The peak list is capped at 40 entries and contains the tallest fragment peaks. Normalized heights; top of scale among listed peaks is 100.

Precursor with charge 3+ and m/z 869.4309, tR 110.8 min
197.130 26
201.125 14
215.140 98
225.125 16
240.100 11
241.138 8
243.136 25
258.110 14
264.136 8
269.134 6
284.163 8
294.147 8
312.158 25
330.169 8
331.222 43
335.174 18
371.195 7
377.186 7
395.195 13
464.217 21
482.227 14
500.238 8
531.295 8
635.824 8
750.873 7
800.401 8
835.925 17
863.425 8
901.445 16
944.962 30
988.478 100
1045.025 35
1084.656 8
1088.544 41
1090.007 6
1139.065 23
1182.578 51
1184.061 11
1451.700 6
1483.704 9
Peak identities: y2 +RR (331.222), y9²⁺ (635.824), y11²⁺ +TE (750.873), y12²⁺ +V (800.401), y13²⁺ +A (835.925), y14²⁺ +M (901.445), y15²⁺ +S (944.962), y16²⁺ +S (988.478), y17²⁺ +I (1045.025), y18²⁺ +S (1088.544), y19²⁺ +T (1139.065), y20²⁺ +S (1182.578), b2 +EL (243.136), b3 +S (330.169), y11-NH3 (1483.704), b2-H2O (225.125), b3-H2O (312.158), b5-H2O (500.238), a2 (215.140), parent-H2O³⁺ (863.425), int(LS) (201.125)
Plausible peptides:
* ELSTSISSMAVTENYIFWTDRR, probability 0.99
PTMs: none
Elemental formula: C114H176N30O38S
Calculated mass: 2605.2483 Da
Share of listed intensity explained: 74%
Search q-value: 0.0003
Taxon: Bombyx mori

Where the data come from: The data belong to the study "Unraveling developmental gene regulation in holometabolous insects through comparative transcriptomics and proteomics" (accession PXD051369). The origin of the sample is Bombyx mori. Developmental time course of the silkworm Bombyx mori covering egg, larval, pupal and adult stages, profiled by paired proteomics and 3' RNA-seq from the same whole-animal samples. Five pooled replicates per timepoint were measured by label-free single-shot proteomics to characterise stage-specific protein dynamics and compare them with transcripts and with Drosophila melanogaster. Recorded for this sample: material: whole animal; time: egg, freshly laid (white); stage: egg. The sample was digested using trypsin. Fragment spectra were generated by HCD and measured on Orbitrap Exploris 480.